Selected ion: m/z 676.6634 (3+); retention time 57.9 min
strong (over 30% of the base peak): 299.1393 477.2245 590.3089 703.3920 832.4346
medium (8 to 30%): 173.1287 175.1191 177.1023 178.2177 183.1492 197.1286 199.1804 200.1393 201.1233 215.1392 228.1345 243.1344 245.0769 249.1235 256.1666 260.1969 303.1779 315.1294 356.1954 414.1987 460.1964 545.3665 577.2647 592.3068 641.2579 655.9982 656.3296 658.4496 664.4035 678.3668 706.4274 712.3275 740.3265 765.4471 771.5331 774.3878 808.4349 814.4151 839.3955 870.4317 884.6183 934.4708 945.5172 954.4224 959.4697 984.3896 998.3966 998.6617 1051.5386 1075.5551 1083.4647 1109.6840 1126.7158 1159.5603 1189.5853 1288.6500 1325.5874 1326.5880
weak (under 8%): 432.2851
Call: YYGGAEVVDEIELLC[+71.0371]QR, probability 90%
Chemical formula: C89H138N22O30S; Explained intensity: 56%; Cleavages seen: 11 of 16; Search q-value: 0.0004; From protein: Serine hydroxymethyltransferase, mitochondrial (SHMT2, P34897); Position in protein: 105-121; Protein's organism: Homo sapiens; Measured neutral mass: 2026.968 Da
Ions assigned: 175.1191 = y1, 215.1392 = EI-CO internal, 243.1344 = EI internal, 245.0769 = DE internal, 299.1393 = a2, 303.1779 = y2, 315.1294 = GGAE internal, 460.1964 = y3-NH3, 477.2245 = y3, 590.3089 = y4, 641.2579 = b6, 703.3920 = y5, 712.3275 = a7, 740.3265 = b7, 832.4346 = y6, 839.3955 = b8, 945.5172 = y7, 954.4224 = b9, 1083.4647 = b10, 1189.5853 = y9, 1288.6500 = y10, 1325.5874 = b12, 1326.5880 = b12+i

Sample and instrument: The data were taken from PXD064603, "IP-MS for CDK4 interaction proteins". The sample material stems from Homo sapiens. Sample conditions: strain: HEK-293T; material: cells; genotype: Flag empty vector; treatment: anti-Flag immunoprecipitation; time: 48 h after transfection; extract: Flag M2-agarose pull-down, SDS-PAGE. Proteins were proteolysed with trypsin. Run on Orbitrap Fusion Lumos, fragmented with HCD.